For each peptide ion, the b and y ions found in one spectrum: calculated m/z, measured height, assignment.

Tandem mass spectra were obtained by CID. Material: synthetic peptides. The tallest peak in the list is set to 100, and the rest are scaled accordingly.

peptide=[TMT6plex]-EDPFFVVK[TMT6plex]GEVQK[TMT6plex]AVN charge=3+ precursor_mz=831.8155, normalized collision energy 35
[359.2128,11] <b1>; [474.2397,92] <b2>;
[571.2925,2] <b3>; [660.4242,6] <y4>;
[710.9156,29] <b8++>; [715.9402,6] <y9++>;
[718.3609,8] <b4>; [739.4264,8] <b9++>;
[765.4744,14] <y10++>; [788.4828,41] <y5>;
[803.9477,24] <b10++>; [815.0086,6] <y11++>;
[853.4819,9] <b11++>; [865.4293,9] <b5>;
[887.5512,8] <y6>; [888.5428,6] <y12++>;
[917.5112,9] <b12++>; [964.4977,9] <b6>;
[1010.6034,100] <y14++>; [1016.5938,3] <y7>;
[1063.5662,6] <b7>; [1068.1169,8] <y15++>;
[1073.6152,12] <y8>; [1420.8241,3] <b8>;
[1430.8732,3] <y9>

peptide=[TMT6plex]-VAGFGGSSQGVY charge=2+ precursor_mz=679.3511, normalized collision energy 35
[329.2386,14] <b1>; [338.1711,14] <y3>;
[400.2757,29] <b2>; [553.2617,14] <y5>;
[604.3656,100] <b4>; [661.3871,71] <b5>;
[718.4086,14] <b6>; [754.3366,14] <y8>;
[805.4406,29] <b7>; [892.4726,29] <b8>;
[1020.5312,57] <b9>; [1029.4636,14] <y11>;
[1077.5526,71] <b10>

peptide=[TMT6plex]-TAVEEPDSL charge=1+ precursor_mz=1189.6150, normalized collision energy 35
[402.2550,11] <b2>; [431.2137,2] <y4>;
[501.3234,18] <b3>; [630.3660,41] <b4>;
[759.4086,100] <b5>; [856.4614,3] <b6>;
[971.4883,74] <b7>; [1058.5204,17] <b8>

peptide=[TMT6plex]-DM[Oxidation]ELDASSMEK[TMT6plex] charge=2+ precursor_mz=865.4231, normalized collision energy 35
[345.1971,15] <b1>; [376.2757,24] <y1>;
[492.2325,2] <b2>; [505.3183,10] <y2>;
[621.2751,9] <b3>; [636.3588,8] <y3>;
[693.3281,1] <y10++>; [723.3909,15] <y4>;
[734.3592,7] <b4>; [810.4229,22] <y5>;
[849.3862,45] <b5>; [881.4600,100] <y6>;
[920.4233,7] <b6>; [996.4869,22] <y7>;
[1007.4553,6] <b7>; [1094.4873,3] <b8>;
[1109.5710,18] <y8>; [1225.5278,2] <b9>;
[1238.6135,7] <y9>; [1354.5704,10] <b10>;
[1385.6489,9] <y10>

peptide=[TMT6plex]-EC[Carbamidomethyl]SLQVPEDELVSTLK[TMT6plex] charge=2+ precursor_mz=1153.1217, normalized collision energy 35
[359.2128,2] <b1>; [376.2757,6] <y1>;
[489.3598,4] <y2>; [519.2435,3] <b2>;
[590.4075,4] <y3>; [606.2755,7] <b3>;
[677.4395,18] <y4>; [719.3596,12] <b4>;
[776.5079,5] <y5>; [847.4181,67] <b5>;
[889.5920,5] <y6>; [946.4865,81] <b6>;
[1018.6346,23] <y7>; [1133.6615,6] <y8>;
[1172.5819,3] <b8>; [1262.7041,2] <y9>;
[1287.6089,16] <b9>; [1359.7568,100] <y10>;
[1416.6514,4] <b10>; [1458.8253,15] <y11>;
[1529.7355,5] <b11>; [1586.8839,5] <y12>;
[1628.8040,8] <b12>; [1699.9679,3] <y13>;
[1715.8359,2] <b13>; [1787.0000,2] <y14>;
[1929.9677,3] <b15>; [1947.0306,2] <y15>

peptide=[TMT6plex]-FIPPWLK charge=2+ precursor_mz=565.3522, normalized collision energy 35
[260.1969,17] <y2>; [377.2386,17] <b1>;
[446.2762,5] <y3>; [490.3227,100] <b2>;
[543.3289,19] <y4>; [587.3754,12] <b3>;
[640.3817,24] <y5>; [684.4282,2] <b4>;
[753.4658,10] <y6>; [870.5075,81] <b5>;
[983.5916,40] <b6>

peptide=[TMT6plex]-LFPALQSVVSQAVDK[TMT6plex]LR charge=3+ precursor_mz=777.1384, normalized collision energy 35
[288.2030,3] <y2>; [323.2341,83] <y3++>;
[343.2543,46] <b1>; [380.7476,4] <y4++>;
[430.2818,4] <y5++>; [465.8003,6] <y6++>;
[490.3227,68] <b2>; [529.8296,6] <y7++>;
[573.3456,18] <y8++>; [587.3754,3] <b3>;
[622.8798,12] <y9++>; [645.4609,31] <y3>;
[658.4125,65] <b4>; [672.4141,6] <y10++>;
[715.9301,15] <y11++>; [760.4879,14] <y4>;
[779.9594,3] <y12++>; [836.5014,12] <y13++>;
[859.5563,19] <y5>; [872.0200,11] <y14++>;
[899.5552,15] <b6>; [920.5463,100] <y15++>;
[930.5934,24] <y6>; [986.5872,15] <b7>;
[994.0805,60] <y16++>; [1021.6061,10] <b15++>;
[1058.6520,10] <y7>; [1078.1482,31] <b16++>;
[1085.6556,36] <b8>; [1145.6840,44] <y8>;
[1184.7241,12] <b9>; [1244.7524,26] <y9>;
[1271.7561,4] <b10>; [1343.8208,7] <y10>;
[1399.8147,1] <b11>; [1430.8528,10] <y11>;
[1470.8518,1] <b12>; [1558.9114,3] <y12>;
[1569.9202,3] <b13>; [1684.9471,35] <b14>

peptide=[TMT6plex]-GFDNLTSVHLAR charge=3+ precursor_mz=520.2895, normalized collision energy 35
[175.1190,2] <y1>; [246.1561,3] <y2>;
[248.6532,100] <y4++>; [298.1874,3] <y5++>;
[341.7034,6] <y6++>; [359.2401,10] <y3>;
[392.2272,10] <y7++>; [434.2601,3] <b2>;
[448.7693,4] <y8++>; [496.2990,32] <y4>;
[505.7907,7] <y9++>; [549.2870,8] <b3>;
[563.3042,1] <y10++>; [595.3674,9] <y5>;
[600.8141,9] <b9++>; [636.8384,3] <y11++>;
[657.3562,6] <b10++>; [663.3300,27] <b4>;
[682.3995,26] <y6>; [692.8748,5] <b11++>;
[776.4140,12] <b5>; [783.4471,17] <y7>;
[877.4617,3] <b6>; [1063.5621,2] <b8>

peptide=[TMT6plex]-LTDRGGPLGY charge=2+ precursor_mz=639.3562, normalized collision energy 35
[239.1026,4] <y2>; [343.2543,16] <b1>;
[386.7294,3] <b5++>; [415.2401,8] <b6++>;
[444.3019,7] <b2>; [449.2395,9] <y4>;
[463.7665,16] <b7++>; [506.2609,44] <y5>;
[520.3085,39] <b8++>; [548.8193,55] <b9++>;
[559.3289,100] <b3>; [563.2824,2] <y6>;
[715.4300,10] <b4>; [719.3835,97] <y7>;
[772.4515,4] <b5>; [829.4730,5] <b6>;
[834.4105,9] <y8>; [926.5257,1] <b7>;
[935.4581,41] <y9>; [1039.6097,3] <b8>;
[1096.6312,2] <b9>

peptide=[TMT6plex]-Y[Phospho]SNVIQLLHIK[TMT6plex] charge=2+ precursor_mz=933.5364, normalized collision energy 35
[376.2757,87] <y1>; [473.1999,19] <b1>;
[489.3598,55] <y2>; [490.8264,2] <y6++>;
[560.2319,11] <b2>; [626.4187,91] <y3>;
[653.9241,3] <y9++>; [674.2748,23] <b3>;
[689.3601,24] <b9++>; [697.4401,5] <y10++>;
[739.5027,51] <y4>; [773.3433,39] <b4>;
[852.5869,45] <y5>; [886.4273,100] <b5>;
[980.6454,33] <y6>; [1014.4859,48] <b6>;
[1093.7295,39] <y7>; [1127.5699,55] <b7>;
[1192.7979,21] <y8>; [1240.6541,78] <b8>;
[1306.8408,9] <y9>; [1377.7129,47] <b9>;
[1393.8728,20] <y10>; [1490.7970,41] <b10>